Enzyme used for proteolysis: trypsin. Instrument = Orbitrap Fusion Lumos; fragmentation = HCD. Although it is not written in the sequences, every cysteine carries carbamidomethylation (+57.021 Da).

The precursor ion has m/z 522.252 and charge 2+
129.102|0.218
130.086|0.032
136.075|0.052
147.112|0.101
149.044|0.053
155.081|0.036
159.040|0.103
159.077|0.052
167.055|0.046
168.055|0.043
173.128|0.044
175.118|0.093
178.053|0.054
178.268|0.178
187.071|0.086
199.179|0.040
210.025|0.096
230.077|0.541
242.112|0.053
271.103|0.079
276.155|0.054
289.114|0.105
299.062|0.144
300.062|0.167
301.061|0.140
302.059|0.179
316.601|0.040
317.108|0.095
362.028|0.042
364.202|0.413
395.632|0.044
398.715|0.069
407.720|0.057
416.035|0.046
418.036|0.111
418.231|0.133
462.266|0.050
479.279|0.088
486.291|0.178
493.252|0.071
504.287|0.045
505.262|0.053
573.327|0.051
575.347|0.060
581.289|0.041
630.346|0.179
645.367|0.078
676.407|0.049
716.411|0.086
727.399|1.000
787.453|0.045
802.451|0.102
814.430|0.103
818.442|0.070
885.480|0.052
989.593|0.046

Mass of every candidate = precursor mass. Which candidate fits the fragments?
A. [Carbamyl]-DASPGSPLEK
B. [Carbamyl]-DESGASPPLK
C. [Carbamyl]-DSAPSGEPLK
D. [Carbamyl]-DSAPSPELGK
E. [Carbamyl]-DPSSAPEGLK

Answer: A
The b and y ions that match come to 13 for A, 3 for B, 8 for C, 7 for D and 3 for E.

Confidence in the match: highly likely
Peak assignments: 129.102 = y1-H2O; 130.086 = y1-NH3; 147.112 = y1; 155.081 = PG internal; 159.040 = b1; 159.077 = AS internal; 230.077 = b2; 242.112 = SPG internal; 276.155 = y2; 289.114 = a3; 317.108 = b3; 364.202 = y7++; 398.715 = y8-H2O++; 407.720 = y8++; 486.291 = y4; 573.327 = y5; 581.289 = PGSPLE internal; 630.346 = y6; 727.399 = y7; 814.430 = y8; 885.480 = y9